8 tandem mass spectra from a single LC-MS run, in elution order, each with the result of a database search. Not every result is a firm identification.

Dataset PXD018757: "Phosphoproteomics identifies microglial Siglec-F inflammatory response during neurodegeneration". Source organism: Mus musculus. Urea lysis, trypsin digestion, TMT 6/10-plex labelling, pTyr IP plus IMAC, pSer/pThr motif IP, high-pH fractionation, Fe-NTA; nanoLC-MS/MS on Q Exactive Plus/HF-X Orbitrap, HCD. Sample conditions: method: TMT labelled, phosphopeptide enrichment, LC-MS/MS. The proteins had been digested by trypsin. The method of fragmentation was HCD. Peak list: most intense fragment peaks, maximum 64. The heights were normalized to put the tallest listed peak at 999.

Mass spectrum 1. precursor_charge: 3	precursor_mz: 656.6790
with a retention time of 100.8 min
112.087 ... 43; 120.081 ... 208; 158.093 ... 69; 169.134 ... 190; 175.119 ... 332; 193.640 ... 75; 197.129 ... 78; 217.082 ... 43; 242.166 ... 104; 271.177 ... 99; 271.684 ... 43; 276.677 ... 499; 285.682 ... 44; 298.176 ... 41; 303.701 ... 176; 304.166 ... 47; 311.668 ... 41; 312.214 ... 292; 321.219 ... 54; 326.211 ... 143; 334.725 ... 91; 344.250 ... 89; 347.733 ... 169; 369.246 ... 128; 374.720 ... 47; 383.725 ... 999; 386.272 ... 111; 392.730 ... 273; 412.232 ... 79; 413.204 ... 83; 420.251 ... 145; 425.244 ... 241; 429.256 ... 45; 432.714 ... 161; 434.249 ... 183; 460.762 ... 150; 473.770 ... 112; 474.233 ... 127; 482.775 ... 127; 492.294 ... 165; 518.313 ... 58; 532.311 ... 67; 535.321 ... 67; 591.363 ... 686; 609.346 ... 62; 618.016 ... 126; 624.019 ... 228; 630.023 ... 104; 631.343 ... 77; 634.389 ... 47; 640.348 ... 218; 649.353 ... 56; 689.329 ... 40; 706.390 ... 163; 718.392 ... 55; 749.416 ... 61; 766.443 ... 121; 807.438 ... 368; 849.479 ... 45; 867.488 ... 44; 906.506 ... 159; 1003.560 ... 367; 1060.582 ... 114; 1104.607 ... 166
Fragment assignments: 175.119 (y1 +R) | 492.294 (y4 +GFL) | 591.363 (y5 +V) | 706.390 (y6 +D) | 807.438 (y7 +T) | 906.506 (y8 +V) | 1003.560 (y9 +P) | 1104.607 (y10 +T) | 386.272 (b1 +(+229.16)-R) | 193.640 (b1(2+)) | 242.166 (b2(2+) +P) | 432.714 (b5(2+) +S(+79.97)VD) | 689.329 (b10(2+)) | 158.093 (y1-NH3) | 271.177 (y2-NH3) | 276.677 (b3-H3PO4(2+)) | 326.211 (b4-H3PO4(2+)) | 766.443 (b5-H3PO4) | 383.725 (b5-H3PO4(2+)) | 867.488 (b6-H3PO4) | 434.249 (b6-H3PO4(2+)) | 474.233 (b6-H2O(2+)) | 482.775 (b7-H3PO4(2+)) | 532.311 (b8-H3PO4(2+)) | 640.348 (b10-H3PO4(2+)) | 718.392 (b12-H3PO4(2+)) | 624.019 (precursor-H3PO4(3+)) | 169.134 (int(PV-CO)) | 197.129 (int(PV)) | 217.082 (int(DT)) | 298.176 (int(TPV)) | 304.166 (int(VGF)) | 413.204 (int(VDTP)) | 112.087 (Imm-R-NH3) | 120.081 (Imm-F)
Peptide call: (+229.16)-RPS(+79.97)VDTPVTDVGFLR, probability 99%
Modifications: a TMT 6/10/11-plex tag on the N-terminus and phosphorylation on S3 | Theoretical neutral mass: 1967.0080 Da | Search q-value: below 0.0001 | Measured neutral mass: 1967.015 Da

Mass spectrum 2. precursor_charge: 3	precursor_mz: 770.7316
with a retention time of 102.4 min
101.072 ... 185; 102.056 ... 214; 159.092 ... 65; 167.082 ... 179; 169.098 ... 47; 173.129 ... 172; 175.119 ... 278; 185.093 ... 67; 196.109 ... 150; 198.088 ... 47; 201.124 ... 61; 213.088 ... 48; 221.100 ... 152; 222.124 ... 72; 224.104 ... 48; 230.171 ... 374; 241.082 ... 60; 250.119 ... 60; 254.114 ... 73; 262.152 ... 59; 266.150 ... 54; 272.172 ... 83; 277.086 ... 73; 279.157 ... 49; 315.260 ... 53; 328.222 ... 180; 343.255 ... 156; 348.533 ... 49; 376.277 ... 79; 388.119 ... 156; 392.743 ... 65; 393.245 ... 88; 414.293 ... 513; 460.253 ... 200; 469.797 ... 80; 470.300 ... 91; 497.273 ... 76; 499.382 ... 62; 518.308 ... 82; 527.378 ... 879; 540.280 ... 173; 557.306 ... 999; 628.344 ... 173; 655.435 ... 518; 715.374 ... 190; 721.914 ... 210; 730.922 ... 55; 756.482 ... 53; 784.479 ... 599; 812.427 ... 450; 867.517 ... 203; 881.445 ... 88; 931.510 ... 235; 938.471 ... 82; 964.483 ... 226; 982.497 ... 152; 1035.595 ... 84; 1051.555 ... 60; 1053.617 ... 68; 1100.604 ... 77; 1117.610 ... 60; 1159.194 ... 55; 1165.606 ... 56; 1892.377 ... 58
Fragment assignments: 175.119 (y1 +R) | 262.152 (y2 +S) | 460.253 (y4 +PT) | 557.306 (y5 +P) | 279.157 (y5(2+)) | 628.344 (y6 +A) | 715.374 (y7 +S) | 812.427 (y8 +P) | 343.255 (b1 +(+229.16)-L) | 414.293 (b2 +A) | 527.378 (b3 +I) | 655.435 (b4 +Q) | 784.479 (b5 +E) | 931.510 (b6 +M(+15.99)) | 1117.610 (b8 +VS) | 540.280 (y5-NH3) | 881.445 (y9-H3PO4) | 982.497 (y10-H3PO4) | 867.517 (b6-CH4SO) | 1053.617 (b8-CH4SO) | 315.260 (a1) | 499.382 (a3) | 756.482 (a5) | 167.082 (int(PS-H2O)) | 169.098 (int(AP)) | 173.129 (int(SL-CO)) | 185.093 (int(PS)) | 201.124 (int(SL)) | 266.150 (int(APP)) | 277.086 (int(EM(+15.99))) | 101.072 (Imm-Q) | 102.056 (Imm-E) | 230.171 (tag ion)
Peptide call: (+229.16)-LAIQEM(+15.99)VSLTS(+79.97)PSAPPTSR, probability 95%
Modifications: a TMT 6/10/11-plex tag on the N-terminus, oxidation on M6 and phosphorylation on S11 | Theoretical neutral mass: 2309.1541 Da | Measured neutral mass: 2309.173 Da

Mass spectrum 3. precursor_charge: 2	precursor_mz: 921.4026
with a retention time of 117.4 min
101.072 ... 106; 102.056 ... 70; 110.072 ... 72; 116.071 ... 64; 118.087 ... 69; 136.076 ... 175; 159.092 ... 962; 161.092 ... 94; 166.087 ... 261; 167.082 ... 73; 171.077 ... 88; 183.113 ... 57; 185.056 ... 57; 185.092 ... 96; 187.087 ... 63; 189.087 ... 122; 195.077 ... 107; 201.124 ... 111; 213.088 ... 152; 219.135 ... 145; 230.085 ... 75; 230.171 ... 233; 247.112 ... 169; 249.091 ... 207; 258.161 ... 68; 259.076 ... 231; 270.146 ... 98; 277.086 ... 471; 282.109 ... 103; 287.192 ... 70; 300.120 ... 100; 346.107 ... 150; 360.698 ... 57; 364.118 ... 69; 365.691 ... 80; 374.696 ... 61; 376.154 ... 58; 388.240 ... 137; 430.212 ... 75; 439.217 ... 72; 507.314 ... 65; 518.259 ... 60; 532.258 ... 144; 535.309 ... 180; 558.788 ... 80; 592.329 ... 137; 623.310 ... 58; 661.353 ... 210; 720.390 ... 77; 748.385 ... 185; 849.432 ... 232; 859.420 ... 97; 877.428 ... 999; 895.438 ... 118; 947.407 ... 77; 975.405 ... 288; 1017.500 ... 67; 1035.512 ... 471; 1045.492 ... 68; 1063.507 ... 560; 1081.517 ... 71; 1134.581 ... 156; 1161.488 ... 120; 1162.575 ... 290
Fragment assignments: 118.087 (y1 +V) | 219.135 (y2 +T) | 287.192 (b1 +(+229.16)-G) | 388.240 (b2 +T) | 535.309 (b3 +F) | 592.329 (b4 +G) | 975.405 (b7 +S(+79.97)SE) | 1161.488 (b8 +W) | 201.124 (y2-H2O) | 661.353 (b5-H3PO4) | 748.385 (b6-H3PO4) | 877.428 (b7-H3PO4) | 1063.507 (b8-H3PO4) | 1162.575 (b9-H3PO4) | 507.314 (a3) | 947.407 (a7) | 161.092 (int(ST-CO)) | 171.077 (int(ST-H2O)) | 189.087 (int(ST)) | 247.112 (int(VM(+15.99))) | 249.091 (int(M(+15.99)E-CO)) | 259.076 (int(M(+15.99)E-H2O)) | 277.086 (int(M(+15.99)E)) | 346.107 (int(M(+15.99)ES-H2O)) | 364.118 (int(M(+15.99)ES)) | 376.154 (int(VM(+15.99)E)) | 102.056 (Imm-E) | 159.092 (Imm-W) | 230.171 (tag ion)
Peptide call: (+229.16)-GTFGS(+79.97)SEWVM(+15.99)ESTV, probability 80%; (+229.16)-GTFGSS(+79.97)EWVM(+15.99)ESTV, probability 20%
Measured neutral mass: 1840.791 Da

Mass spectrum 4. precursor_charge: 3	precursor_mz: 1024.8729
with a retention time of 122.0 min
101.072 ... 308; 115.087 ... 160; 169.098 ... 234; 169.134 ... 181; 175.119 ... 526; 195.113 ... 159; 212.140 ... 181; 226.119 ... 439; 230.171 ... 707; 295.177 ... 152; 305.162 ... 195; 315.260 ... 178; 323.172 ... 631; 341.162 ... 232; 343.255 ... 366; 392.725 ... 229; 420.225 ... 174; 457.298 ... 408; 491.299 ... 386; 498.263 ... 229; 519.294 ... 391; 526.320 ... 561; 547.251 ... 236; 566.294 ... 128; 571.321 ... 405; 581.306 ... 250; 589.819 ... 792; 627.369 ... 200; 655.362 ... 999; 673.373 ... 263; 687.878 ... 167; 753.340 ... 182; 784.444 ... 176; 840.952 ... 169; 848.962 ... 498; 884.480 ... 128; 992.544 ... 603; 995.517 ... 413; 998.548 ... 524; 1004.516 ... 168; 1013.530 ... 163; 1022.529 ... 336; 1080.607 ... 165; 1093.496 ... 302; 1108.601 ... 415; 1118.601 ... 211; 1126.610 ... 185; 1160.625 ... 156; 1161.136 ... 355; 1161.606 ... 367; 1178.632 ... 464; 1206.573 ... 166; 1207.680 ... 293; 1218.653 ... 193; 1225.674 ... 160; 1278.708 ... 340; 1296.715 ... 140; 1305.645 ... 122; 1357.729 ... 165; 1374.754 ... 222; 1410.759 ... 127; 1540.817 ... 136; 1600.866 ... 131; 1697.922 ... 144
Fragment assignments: 175.119 (y1 +R) | 571.321 (y5) | 784.444 (y7 +GR) | 392.725 (y7(2+)) | 1178.632 (y11) | 589.819 (y11(2+)) | 1374.754 (y13 +PV) | 687.878 (y13(2+)) | 848.962 (y16(2+) +PPQ) | 884.480 (y17(2+) +A) | 1160.625 (y22(2+)) | 343.255 (b1 +(+229.16)-L) | 457.298 (b2 +N) | 753.340 (b4 +S(+79.97)E) | 1093.496 (b7 +PWG) | 1206.573 (b8 +L) | 1305.645 (b9 +V) | 1161.606 (y11-NH3) | 581.306 (y11-NH3(2+)) | 1357.729 (y13-NH3) | 526.320 (b3-H3PO4) | 655.362 (b4-H3PO4) | 995.517 (b7-H3PO4) | 1108.601 (b8-H3PO4) | 1207.680 (b9-H3PO4) | 1278.708 (b10-H3PO4) | 1600.866 (b13-H3PO4) | 1697.922 (b14-H3PO4) | 315.260 (a1) | 169.098 (int(AP)) | 195.113 (int(PP)) | 226.119 (int(PQ)) | 323.172 (int(PPQ)) | 341.162 (int(PWG)) | 420.225 (int(PPQP)) | 519.294 (int(PPQPV)) | 101.072 (Imm-Q) | 230.171 (tag ion) | 1161.136 (y22(2+) isotope)
Peptide call: (+229.16)-LNS(+79.97)EPWGLVAPPQPVPPAEGRPGLER, probability 99%
Modifications: a TMT 6/10/11-plex tag on the N-terminus and phosphorylation on S3 | Theoretical neutral mass: 3071.5797 Da | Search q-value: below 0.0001 | Measured neutral mass: 3071.597 Da

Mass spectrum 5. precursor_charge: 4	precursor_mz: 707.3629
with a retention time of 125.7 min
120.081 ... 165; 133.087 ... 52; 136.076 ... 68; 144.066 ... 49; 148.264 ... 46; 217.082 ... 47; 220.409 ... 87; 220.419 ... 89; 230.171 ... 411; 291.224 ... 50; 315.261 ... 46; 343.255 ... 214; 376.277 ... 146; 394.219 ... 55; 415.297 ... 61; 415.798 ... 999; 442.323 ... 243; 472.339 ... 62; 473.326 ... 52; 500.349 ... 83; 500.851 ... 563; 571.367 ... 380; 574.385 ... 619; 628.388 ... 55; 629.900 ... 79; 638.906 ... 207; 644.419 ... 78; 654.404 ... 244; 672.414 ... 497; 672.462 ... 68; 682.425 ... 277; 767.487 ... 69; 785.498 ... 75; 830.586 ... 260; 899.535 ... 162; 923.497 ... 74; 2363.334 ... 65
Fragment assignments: 376.277 (y1 +K(+229.16)) | 830.586 (y3 +PK(+229.16)) | 415.798 (y3(2+)) | 472.339 (y4(2+) +I) | 500.851 (y5(2+) +G) | 574.385 (y6(2+) +F) | 638.906 (y7(2+) +E) | 682.425 (y8(2+) +S) | 343.255 (b1 +(+229.16)-I) | 442.323 (b2 +V) | 571.367 (b3 +E) | 672.414 (b4 +T) | 785.498 (b5 +I) | 899.535 (b6 +N) | 629.900 (y7-H2O(2+)) | 654.404 (b4-H2O) | 767.487 (b5-H2O) | 315.261 (a1) | 644.419 (a4) | 217.082 (int(SE)) | 120.081 (Imm-F) | 230.171 (tag ion)
Peptide call: (+229.16)-IVETINS(+79.97)DS(+79.97)DSEFGIPK(+229.16)K(+229.16), probability 85%; (+229.16)-IVETINSDS(+79.97)DS(+79.97)EFGIPK(+229.16)K(+229.16), probability 5%
Modifications: a TMT 6/10/11-plex tag on the N-terminus, phosphorylation on S7, phosphorylation on S9, a TMT 6/10/11-plex tag on K17 and a TMT 6/10/11-plex tag on K18 | Theoretical neutral mass: 2825.4110 Da | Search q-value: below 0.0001 | Measured neutral mass: 2825.422 Da

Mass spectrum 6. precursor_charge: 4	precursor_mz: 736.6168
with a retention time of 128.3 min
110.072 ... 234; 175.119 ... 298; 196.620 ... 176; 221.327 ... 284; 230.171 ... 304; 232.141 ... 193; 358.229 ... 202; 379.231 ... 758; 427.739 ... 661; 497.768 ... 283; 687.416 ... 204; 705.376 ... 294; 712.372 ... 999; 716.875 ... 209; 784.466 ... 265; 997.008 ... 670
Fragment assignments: 175.119 (y1 +R) | 232.141 (y2 +G) | 687.416 (y7) | 784.466 (y8 +P) | 358.229 (b1 +(+229.16)-Q) | 427.739 (b5(2+)) | 497.768 (b7-H3PO4(2+)) | 110.072 (Imm-H) | 230.171 (tag ion)
Peptide call: (+229.16)-QPQRDAS(+79.97)PGRGSHSQSSSPGALTLGR, probability 60%; (+229.16)-QPQRDASPGRGSHSQSSS(+79.97)PGALTLGR, probability 10%
Measured neutral mass: 2942.438 Da

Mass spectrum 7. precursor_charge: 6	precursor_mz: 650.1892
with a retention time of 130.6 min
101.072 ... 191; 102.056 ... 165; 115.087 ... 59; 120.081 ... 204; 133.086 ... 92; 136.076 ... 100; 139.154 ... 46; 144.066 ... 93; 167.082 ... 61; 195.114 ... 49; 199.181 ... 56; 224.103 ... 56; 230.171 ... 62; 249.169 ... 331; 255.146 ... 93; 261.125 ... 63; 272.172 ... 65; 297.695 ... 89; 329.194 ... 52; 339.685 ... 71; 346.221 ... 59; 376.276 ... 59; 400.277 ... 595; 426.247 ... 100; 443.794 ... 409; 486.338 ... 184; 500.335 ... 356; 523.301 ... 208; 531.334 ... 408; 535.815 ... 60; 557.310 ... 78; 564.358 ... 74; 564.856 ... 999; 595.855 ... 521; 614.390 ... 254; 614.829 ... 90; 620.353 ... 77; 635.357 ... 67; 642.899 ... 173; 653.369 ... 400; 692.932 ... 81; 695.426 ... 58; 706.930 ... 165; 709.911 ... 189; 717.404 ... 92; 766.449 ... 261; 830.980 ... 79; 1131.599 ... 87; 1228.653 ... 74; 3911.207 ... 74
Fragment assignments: 272.172 (y2 +PR) | 695.426 (y6) | 531.334 (y9(2+) +PIR) | 595.855 (y10(2+) +E) | 653.369 (y11(2+) +D) | 709.911 (y12(2+) +I) | 766.449 (y13(2+) +I) | 443.794 (b4(2+)) | 500.335 (b5(2+) +L) | 564.856 (b6(2+) +E) | 614.390 (b7(2+) +V) | 642.899 (b8(2+) +G) | 706.930 (b9(2+) +Q) | 255.146 (y2-NH3) | 101.072 (Imm-Q) | 102.056 (Imm-E) | 230.171 (tag ion)
Peptide call: (+229.16)-K(+229.16)IGELEVGQM(+15.99)ENIS(+79.97)PGQIIDEPIRPVNIPR, probability 90%
Modifications: a TMT 6/10/11-plex tag on the N-terminus, a TMT 6/10/11-plex tag on K1, oxidation on M10 and phosphorylation on S14 | Theoretical neutral mass: 3895.0684 Da | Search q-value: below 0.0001 | Measured neutral mass: 3895.092 Da

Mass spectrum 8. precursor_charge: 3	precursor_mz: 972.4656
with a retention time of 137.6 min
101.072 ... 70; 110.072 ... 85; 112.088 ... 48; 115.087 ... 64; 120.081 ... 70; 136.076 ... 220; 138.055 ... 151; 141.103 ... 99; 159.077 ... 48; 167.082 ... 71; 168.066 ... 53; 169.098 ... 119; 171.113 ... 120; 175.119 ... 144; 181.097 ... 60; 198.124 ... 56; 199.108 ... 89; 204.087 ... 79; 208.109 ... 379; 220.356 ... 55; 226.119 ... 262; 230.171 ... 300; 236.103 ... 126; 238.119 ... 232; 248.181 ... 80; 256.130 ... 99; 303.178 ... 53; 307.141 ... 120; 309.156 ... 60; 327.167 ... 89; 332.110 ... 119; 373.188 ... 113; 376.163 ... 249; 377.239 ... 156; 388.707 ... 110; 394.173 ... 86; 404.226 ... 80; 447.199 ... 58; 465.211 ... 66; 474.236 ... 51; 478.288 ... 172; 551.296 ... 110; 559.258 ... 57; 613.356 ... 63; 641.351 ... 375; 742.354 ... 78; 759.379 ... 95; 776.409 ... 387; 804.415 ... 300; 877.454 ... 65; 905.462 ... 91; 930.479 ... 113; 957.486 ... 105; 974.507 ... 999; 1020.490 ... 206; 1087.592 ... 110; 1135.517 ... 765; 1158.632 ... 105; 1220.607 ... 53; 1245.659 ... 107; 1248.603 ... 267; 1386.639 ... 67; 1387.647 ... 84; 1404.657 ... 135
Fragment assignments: 175.119 (y1 +R) | 303.178 (y2 +Q) | 404.226 (y3 +T) | 551.296 (y4 +F) | 776.409 (y6 +PQ) | 388.707 (y6(2+)) | 877.454 (y7 +T) | 974.507 (y8 +P) | 1087.592 (y9 +L) | 1158.632 (y10 +A) | 1245.659 (y11 +S) | 377.239 (b1 +(+229.16)-F) | 478.288 (b2 +T) | 641.351 (b3 +Y) | 804.415 (b4 +Y) | 905.462 (b5 +T) | 1020.490 (b6 +D) | 1135.517 (b7 +D) | 1248.603 (b8 +L) | 759.379 (y6-NH3) | 957.486 (y8-NH3) | 1404.657 (b10-H3PO4) | 613.356 (a3) | 1220.607 (a8) | 141.103 (int(PA-CO)) | 159.077 (int(AS)) | 169.098 (int(PA)) | 171.113 (int(PT-CO)) | 181.097 (int(PT-H2O)) | 198.124 (int(PQ-CO)) | 199.108 (int(PT)) | 226.119 (int(PQ)) | 238.119 (int(PAS-H2O)) | 256.130 (int(PAS)) | 309.156 (int(TPQ-H2O)) | 327.167 (int(TPQ)) | 332.110 (int(TDD)) | 373.188 (int(PQF)) | 474.236 (int(TPQF)) | 101.072 (Imm-Q) | 112.088 (Imm-R-NH3) | 120.081 (Imm-F) | 136.076 (Imm-Y) | 230.171 (tag ion)
Peptide call: (+229.16)-FTYYTDDLSS(+79.97)PASALPTPQFTQR, probability 75%; (+229.16)-FTYYTDDLS(+79.97)SPASALPTPQFTQR, probability 20%
Measured neutral mass: 2914.375 Da